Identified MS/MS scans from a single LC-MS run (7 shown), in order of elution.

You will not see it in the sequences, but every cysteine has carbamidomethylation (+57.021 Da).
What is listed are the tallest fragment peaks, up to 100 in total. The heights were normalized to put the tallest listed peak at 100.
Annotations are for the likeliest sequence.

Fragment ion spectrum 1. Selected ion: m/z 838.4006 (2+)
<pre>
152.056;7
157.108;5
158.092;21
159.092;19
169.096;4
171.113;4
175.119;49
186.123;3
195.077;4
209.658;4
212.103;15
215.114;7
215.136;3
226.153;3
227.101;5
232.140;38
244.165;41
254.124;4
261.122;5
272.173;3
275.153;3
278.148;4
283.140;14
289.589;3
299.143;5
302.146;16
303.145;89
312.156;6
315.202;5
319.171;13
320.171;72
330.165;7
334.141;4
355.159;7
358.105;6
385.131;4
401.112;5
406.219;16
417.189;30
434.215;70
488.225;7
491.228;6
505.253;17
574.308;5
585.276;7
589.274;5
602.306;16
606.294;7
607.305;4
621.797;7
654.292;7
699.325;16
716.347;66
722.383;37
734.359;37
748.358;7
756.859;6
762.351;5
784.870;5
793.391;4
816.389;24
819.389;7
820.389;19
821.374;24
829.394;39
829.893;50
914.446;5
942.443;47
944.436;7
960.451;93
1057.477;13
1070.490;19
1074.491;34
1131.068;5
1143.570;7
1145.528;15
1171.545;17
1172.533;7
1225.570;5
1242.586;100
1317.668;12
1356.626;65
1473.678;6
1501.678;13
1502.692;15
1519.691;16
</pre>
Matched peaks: 1242.586 y11, 960.451 y8, 303.145 b2-NH3, 320.171 b2, 434.215 b3, 716.347 b6, 1356.626 y12, 829.893 prec-NH3++, 175.119 y1, 942.443 b8, 829.394 prec-H2O++, 232.140 y2, 734.359 y6, 1074.491 y9, 417.189 b3-NH3, 158.092 y1-NH3, 159.092 Imm-W, 1070.490 b9, 505.253 y4, 1171.545 b10, 406.219 a3, 699.325 b6-NH3, 602.306 b5, 302.146 y3-NH3, 212.103 internal NP, 1502.692 b13 M+1, 1145.528 y10, 283.140 internal NPA, 1057.477 y9-NH3, 1501.678 b13, 319.171 y3, 606.294 y5, 488.225 y4-NH3, 355.159 internal PEQ, 748.358 y13-NH3++, 585.276 b5-NH3, 621.797 y11++, 215.114 y2-NH3, 1473.678 a13, 756.859 y13++, 574.308 a5, 589.274 y5-NH3, 1225.570 y11-NH3, 227.101 internal PE, 157.108 y1-H2O, 914.446 a8, 169.096 internal PA
Putative peptide: YRNPANPEQTWSGR
ID confidence: high, 99%
Modifications: none
Chemical formula: C72H106N24O23
Intensity explained: 79%
Protein: DNA-binding protein, H-NS family (SPO0367, Q5LXF9)
Position in protein: 70-83
Order not fixed by the main ion series: P7-E8

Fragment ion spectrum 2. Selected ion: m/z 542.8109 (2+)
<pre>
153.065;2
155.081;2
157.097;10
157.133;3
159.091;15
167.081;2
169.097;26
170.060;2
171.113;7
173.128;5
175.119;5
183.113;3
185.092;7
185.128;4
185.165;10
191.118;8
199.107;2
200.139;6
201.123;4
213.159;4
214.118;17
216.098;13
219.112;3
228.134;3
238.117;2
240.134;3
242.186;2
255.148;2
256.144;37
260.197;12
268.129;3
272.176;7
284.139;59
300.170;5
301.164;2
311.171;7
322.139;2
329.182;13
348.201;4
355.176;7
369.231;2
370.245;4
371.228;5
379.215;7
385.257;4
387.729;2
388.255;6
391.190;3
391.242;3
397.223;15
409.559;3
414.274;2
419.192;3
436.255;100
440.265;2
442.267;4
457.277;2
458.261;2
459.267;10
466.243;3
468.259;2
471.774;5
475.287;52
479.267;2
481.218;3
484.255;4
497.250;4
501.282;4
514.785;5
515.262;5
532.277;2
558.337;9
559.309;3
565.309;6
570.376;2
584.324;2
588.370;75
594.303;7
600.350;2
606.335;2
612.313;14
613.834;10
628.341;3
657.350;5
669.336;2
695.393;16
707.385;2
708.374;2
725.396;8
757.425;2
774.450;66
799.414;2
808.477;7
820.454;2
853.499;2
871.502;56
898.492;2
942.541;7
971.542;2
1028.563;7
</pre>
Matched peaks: 436.255 y7++, 588.370 y5, 774.450 y6, 284.139 internal PW, 871.502 y7, 475.287 y4, 256.144 internal PW-CO, 169.097 internal AP, 214.118 b3, 397.223 internal PWI, 159.091 Imm-W, 612.313 internal PWISQ, 329.182 internal ISQ, 216.098 internal SQ, 260.197 y2, 725.396 internal PWISQI, 272.176 internal WI-CO, 942.541 y8, 311.171 b4, 379.215 y6-NH3++, 355.176 internal APW, 388.255 y3, 300.170 internal WI, 471.774 y8++, 173.128 internal IS-CO, 371.228 y3-NH3, 515.262 internal WISQ, 484.255 internal PWIS, 370.245 y3-H2O, 201.123 internal IS, 442.267 internal ISQI, 497.250 b5, 240.134 internal AAP, 183.113 internal IS-H2O, 468.259 internal APWI, 457.277 y4-H2O, 458.261 y4-NH3, 757.425 y6-NH3, 242.186 y2-H2O, 387.729 y6++, 853.499 y7-H2O
Putative peptide: AAAPWISQIK
ID confidence: high, 99%
Modifications: none
Chemical formula: C51H81N13O13
Intensity explained: 74%
Protein: Acyl-CoA dehydrogenase family protein (SPO0879, Q5LV23)
Position in protein: 336-345
Order not fixed by the main ion series: I9-K10

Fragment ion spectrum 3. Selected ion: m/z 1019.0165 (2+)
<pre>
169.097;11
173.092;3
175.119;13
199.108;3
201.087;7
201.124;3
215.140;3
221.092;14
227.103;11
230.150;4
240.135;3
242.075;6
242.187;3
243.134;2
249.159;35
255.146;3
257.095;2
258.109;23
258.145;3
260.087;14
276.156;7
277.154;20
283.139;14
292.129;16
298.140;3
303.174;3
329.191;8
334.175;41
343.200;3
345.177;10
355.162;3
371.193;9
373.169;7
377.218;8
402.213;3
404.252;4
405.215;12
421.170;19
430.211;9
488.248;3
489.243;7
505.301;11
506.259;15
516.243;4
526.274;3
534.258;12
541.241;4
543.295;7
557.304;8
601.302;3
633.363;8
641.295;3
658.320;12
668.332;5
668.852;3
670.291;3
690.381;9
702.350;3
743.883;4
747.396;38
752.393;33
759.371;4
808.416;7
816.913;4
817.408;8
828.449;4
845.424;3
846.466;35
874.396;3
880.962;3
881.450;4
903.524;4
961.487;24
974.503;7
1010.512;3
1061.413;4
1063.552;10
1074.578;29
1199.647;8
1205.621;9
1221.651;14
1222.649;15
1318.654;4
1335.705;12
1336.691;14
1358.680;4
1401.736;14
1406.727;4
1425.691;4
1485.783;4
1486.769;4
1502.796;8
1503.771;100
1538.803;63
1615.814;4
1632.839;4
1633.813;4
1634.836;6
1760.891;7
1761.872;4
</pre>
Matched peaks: 1503.771 y15, 334.175 b3, 747.396 y8, 249.159 a2, 846.466 y9, 752.393 y15++, 1074.578 y11, 961.487 y10, 258.109 internal GAE, 277.154 b2, 421.170 internal YGAE, 292.129 internal YGA, 1222.649 y12 M+1, 506.259 a5, 283.139 internal PAN, 221.092 internal YG, 1221.651 y12, 1335.705 y13, 658.320 internal PANFLD, 534.258 b5, 405.215 b4, 169.097 internal PA, 505.301 y4, 227.103 internal EP, 690.381 y7, 430.211 internal PANF, 633.363 y6, 377.218 a4, 276.156 y2, 808.416 y16-NH3++, 1760.891 y18, 201.087 internal AE, 543.295 internal PANFL, 1486.769 y15-NH3, 1761.872 b18, 404.252 y3, 230.150 internal TK, 743.883 y15-NH3++, 1632.839 y16, 1485.783 y15-H2O, 1406.727 y14, 1633.813 b17, 828.449 y9-H2O, 881.450 b18++, 1615.814 y16-NH3, 516.243 b5-H2O, 1318.654 y13-NH3, 816.913 y16++, 702.350 b7, 1010.512 prec-NH3++, 880.962 y18++, 258.145 y2-H2O, 355.162 internal GAEP, 298.140 internal AEP, 173.092 internal AT, 199.108 internal EP-CO
Putative peptide: LYGAEPANFLDVGGGATKEK
ID confidence: high, 99%
Modifications: none
Chemical formula: C91H141N23O30
Intensity explained: 70%
Protein: Succinate--CoA ligase [ADP-forming] subunit beta (sucC, Q5LXC4)
Position in protein: 288-307
Order not fixed by the main ion series: L1-Y2, G15-A16, E19-K20

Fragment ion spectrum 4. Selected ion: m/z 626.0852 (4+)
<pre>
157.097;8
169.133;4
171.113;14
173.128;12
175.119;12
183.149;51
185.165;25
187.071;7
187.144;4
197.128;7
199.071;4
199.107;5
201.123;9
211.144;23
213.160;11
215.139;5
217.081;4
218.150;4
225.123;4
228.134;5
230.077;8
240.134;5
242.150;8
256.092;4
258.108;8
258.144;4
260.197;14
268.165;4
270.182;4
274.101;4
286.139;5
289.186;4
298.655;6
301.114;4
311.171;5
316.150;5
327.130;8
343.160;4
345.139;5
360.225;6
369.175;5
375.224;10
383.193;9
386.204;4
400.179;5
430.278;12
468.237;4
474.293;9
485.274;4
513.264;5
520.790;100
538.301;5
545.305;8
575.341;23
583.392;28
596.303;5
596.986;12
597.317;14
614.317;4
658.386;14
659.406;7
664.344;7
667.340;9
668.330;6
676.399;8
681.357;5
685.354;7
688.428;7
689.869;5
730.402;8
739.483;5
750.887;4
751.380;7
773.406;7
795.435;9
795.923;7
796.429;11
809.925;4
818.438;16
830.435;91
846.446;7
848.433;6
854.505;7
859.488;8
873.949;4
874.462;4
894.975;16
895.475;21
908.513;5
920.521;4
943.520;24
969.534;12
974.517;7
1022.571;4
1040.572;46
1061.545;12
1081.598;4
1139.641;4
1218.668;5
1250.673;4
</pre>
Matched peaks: 895.475 y18++ M+1, 894.975 y18++, 597.317 y18+++ M+1, 596.986 y18+++, 796.429 y16++ M+1, 201.123 y2-NH3, 258.108 b3, 327.130 b4-H2O, 730.402 y15++, 659.406 y7, 846.446 y17++, 795.923 y16++, 360.225 y4, 596.303 b7-H2O, 1218.668 y12, 345.139 b4, 289.186 y3, 218.150 y2, 1081.598 y11, 614.317 b7
Putative peptide: AGESIGVVPTMGALHDGHLSLVAAAK
ID confidence: fairly high, 90%
Modifications: none
Chemical formula: C109H181N31O34S
Intensity explained: 16%
Protein: Pantothenate synthetase (panC, Q5LWR2)
Position in protein: 22-47
Order not fixed by the main ion series: A1-E3, I5-V7, G12-L14, D16-L19, S20-V22, A25-K26
Apparently also in the isolation window: LQGTVQNDLIKEYLSR (3+, m/z 626.34): 175.119 y1, 242.150 b2, 538.301 y4, 667.340 y5, 795.435 y6, 1250.673 y10

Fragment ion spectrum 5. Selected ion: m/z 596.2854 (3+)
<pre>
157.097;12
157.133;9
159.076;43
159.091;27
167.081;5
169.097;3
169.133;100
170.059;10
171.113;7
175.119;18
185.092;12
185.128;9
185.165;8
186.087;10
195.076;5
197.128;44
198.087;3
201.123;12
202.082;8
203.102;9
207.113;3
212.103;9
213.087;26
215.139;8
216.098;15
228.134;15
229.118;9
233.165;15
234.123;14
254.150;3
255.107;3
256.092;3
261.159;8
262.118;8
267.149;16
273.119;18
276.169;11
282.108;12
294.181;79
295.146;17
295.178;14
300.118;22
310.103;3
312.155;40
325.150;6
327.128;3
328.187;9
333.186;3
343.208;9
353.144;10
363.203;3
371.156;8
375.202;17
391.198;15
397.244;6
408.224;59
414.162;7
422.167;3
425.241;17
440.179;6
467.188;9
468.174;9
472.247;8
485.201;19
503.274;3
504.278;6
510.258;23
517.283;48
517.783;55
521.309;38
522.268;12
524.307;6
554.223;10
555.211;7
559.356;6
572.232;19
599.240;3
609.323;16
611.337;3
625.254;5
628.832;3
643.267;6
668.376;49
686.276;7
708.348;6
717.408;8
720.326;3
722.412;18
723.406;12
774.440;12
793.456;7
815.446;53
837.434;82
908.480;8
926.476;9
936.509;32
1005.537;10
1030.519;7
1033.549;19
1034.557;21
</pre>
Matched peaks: 294.181 y2, 408.224 y3, 815.446 y6, 668.376 y5, 159.076 b2, 521.309 y4, 300.118 internal PDS, 485.201 b5, 572.232 b6, 273.119 b3, 375.202 internal FIN, 391.198 y3-NH3, 522.268 internal FFIN, 282.108 internal PDS-H2O, 276.169 y2-H2O, 353.144 b4-NH3, 554.223 b6-H2O, 926.476 y7-NH3, 467.188 b5-H2O, 468.174 b5-NH3, 371.156 internal PDSA, 261.159 y4++, 414.162 internal NPDS, 643.267 b7, 504.278 y4-NH3, 625.254 b7-H2O, 256.092 b3-NH3, 255.107 b3-H2O, 327.128 internal NPD
Putative peptide: SANPDSANSQFFINFK
ID confidence: high, 99%
Modifications: none
Chemical formula: C80H115N21O26
Intensity explained: 36%
Protein: Peptidyl-prolyl cis-trans isomerase (SPO2234, Q5LR95)
Position in protein: 107-122
Order not fixed by the main ion series: S1-A2, P4-D5, N8-Q10, F15-K16
Apparently also in the isolation window: GVPVDLVSEFK (2+, m/z 595.32): 157.097 b2, 254.150 b3, 510.258 y4, 609.323 y5, 722.412 y6, 837.434 y7, 936.509 y8, 1033.549 y9

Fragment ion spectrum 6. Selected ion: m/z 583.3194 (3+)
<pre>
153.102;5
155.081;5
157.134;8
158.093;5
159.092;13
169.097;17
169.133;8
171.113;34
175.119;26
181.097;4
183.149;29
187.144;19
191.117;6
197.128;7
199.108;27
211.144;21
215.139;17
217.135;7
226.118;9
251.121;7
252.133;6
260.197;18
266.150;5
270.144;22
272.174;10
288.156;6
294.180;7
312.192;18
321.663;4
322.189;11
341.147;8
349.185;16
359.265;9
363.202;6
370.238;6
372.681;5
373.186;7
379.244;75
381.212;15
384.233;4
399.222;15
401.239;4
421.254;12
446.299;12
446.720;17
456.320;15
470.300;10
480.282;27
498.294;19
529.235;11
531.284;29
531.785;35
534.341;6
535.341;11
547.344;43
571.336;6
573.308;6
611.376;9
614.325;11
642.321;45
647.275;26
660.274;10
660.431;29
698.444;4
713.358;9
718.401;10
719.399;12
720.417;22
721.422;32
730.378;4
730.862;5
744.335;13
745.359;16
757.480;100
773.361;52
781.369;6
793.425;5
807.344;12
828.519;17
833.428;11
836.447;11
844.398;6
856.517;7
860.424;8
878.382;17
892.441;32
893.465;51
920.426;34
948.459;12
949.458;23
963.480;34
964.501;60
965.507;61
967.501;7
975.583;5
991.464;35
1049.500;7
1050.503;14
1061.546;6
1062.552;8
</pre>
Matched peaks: 757.480 y7, 379.244 y7++, 773.361 b6, 642.321 b5, 547.344 y5, 991.464 b8, 920.426 b7, 660.431 y6, 270.144 internal TSV-H2O, 498.294 internal PLTSV, 260.197 y2, 312.192 internal PLT, 828.519 y8, 215.139 y4-NH3++, 399.222 internal PLTS, 446.299 y4, 529.235 internal NREE, 614.325 a5, 359.265 y3, 611.376 internal PLTSVI, 294.180 internal PLT-H2O, 370.238 y7-H2O++, 288.156 internal TSV, 975.583 y9, 384.233 b3, 321.663 b5++, 401.239 internal LTSV
Putative peptide: INREEMFAPLTSVIK
ID confidence: high, 99%
Modifications: none
Chemical formula: C78H130N20O23S
Intensity explained: 37%
Protein: Aldehyde dehydrogenase family protein (SPO3191, Q5LNL2)
Position in protein: 377-391
Order not fixed by the main ion series: I1-R3, I14-K15
Apparently also in the isolation window: RPYDDPFSAIEPVLK (3+, m/z 582.97): 456.320 y4, 647.275 b5, 698.444 y6, 744.335 b6, 856.517 y8

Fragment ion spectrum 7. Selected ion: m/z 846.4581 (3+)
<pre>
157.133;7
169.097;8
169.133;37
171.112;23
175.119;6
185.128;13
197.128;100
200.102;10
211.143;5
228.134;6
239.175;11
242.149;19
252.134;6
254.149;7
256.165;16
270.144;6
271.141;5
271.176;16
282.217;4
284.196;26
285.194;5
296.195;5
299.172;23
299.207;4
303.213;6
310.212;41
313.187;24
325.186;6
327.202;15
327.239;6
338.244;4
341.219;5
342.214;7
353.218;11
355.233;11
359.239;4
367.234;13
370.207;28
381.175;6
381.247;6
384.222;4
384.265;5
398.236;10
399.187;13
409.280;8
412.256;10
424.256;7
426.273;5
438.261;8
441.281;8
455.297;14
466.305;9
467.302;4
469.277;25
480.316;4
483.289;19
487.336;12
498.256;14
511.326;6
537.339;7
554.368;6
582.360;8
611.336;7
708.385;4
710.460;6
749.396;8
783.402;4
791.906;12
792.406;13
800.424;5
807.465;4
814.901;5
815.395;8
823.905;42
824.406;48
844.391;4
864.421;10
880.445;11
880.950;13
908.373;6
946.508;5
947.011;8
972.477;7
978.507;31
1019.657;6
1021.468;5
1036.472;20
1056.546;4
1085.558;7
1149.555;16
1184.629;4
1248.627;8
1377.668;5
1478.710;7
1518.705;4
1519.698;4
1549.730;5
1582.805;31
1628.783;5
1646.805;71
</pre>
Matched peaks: 1646.805 y15, 824.406 y15++ M+1, 823.905 y15++, 310.212 internal PVI, 978.507 y18++, 1582.805 y15-CH4SO, 284.196 b3, 313.187 internal IAAG, 299.172 internal AAGV, 171.112 b2, 1036.472 y9, 483.289 b6, 256.165 internal AIA, 1149.555 y10, 327.202 internal AIAA, 498.256 internal PATEV, 455.297 a6, 880.950 y16++ M+1, 399.187 internal PATE, 792.406 y15-CH4SO++ M+1, 487.336 y4, 791.906 y15-CH4SO++, 355.233 b4, 353.218 internal GVPV, 880.445 y16++, 864.421 y7, 200.102 internal AAG, 582.360 b7, 947.011 y18-CH4SO++ M+1, 409.280 internal VPVI, 1248.627 y11, 815.395 y15-NH3++, 749.396 y6, 254.149 internal GVP, 972.477 y9-CH4SO, 611.336 internal PATEVL, 1085.558 y10-CH4SO, 1478.710 y13, 228.134 internal AGV, 252.134 internal PAT-H2O, 270.144 internal PAT, 325.186 internal AGVP, 554.368 a7, 303.213 y2, 327.239 a4, 381.247 internal VIPA, 814.901 y15-H2O++, 1628.783 y15-H2O, 946.508 y18-CH4SO++, 1377.668 y12, 296.195 internal VPV, 426.273 b5, 800.424 y7-CH4SO, 1184.629 y11-CH4SO, 1056.546 y20++
Putative peptide: VAIAAGVPVIPATEVLGDDM[Oxidation]DAIRK
ID confidence: high, 99%
Modifications: oxidation on M20
Chemical formula: C111H189N29O36S
Intensity explained: 62%
Protein: Pyruvate carboxylase (pyc, Q5LU87)
Position in protein: 125-149
Order not fixed by the main ion series: V1-A2, P8-V9, P11-A12, G17-D18, M20-D21, A22-I23, R24-K25

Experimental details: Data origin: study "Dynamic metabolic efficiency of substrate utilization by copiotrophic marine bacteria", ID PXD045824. The study covers Alteromonas macleodii and Ruegeria pomeroyi DSS-3. Conditions of this sample: strain: DSS-3; material: cells; medium: acetate. Digestion enzyme: trypsin. What were the spectra measured on? Orbitrap Fusion.